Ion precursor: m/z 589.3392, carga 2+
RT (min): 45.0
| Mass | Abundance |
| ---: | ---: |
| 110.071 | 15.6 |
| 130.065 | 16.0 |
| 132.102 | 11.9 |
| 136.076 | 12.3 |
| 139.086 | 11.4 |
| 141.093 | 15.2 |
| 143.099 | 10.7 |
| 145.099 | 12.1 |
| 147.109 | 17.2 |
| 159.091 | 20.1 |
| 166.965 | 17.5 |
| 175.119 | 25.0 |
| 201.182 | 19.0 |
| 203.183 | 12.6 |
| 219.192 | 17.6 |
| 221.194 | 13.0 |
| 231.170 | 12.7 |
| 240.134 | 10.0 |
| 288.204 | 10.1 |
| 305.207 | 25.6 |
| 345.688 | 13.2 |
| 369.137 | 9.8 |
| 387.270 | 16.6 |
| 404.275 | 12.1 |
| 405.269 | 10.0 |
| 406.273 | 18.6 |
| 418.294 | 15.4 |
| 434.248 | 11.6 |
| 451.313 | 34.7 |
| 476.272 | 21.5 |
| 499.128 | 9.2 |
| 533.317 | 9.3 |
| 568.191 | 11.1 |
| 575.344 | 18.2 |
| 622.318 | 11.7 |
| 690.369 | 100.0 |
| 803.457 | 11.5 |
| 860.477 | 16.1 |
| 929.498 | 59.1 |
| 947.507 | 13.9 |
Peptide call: (itraq8)-GNVDIGSVI
Reliability: very strong, 99%
Modified residues: an iTRAQ 8-plex tag on the N-terminus
Theoretical neutral mass: 1176.6657 Da
Precursor error: -1.6 ppm
Intensity explained: 36%
Measured neutral mass: 1176.664 Da
Peptide ends: one end was not made by the enzyme
Order not shown by the fragments: G1-N2
Annotated peaks:
  690.369 b4
  929.498 b7-H2O
  476.272 b2
  575.344 b3
  860.477 b6
  947.507 b7
  231.170 y2
  132.102 y1
  803.457 b5

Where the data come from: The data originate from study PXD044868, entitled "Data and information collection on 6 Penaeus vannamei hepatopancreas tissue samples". The sample was obtained from Penaeus vannamei. Conditions of this sample: material: hepatopancreas; treatment: white spot syndrome virus infection; time: 12 h post infection. The digesting enzyme was trypsin. The mass spectrometer used for acquisition was Q Exactive HF.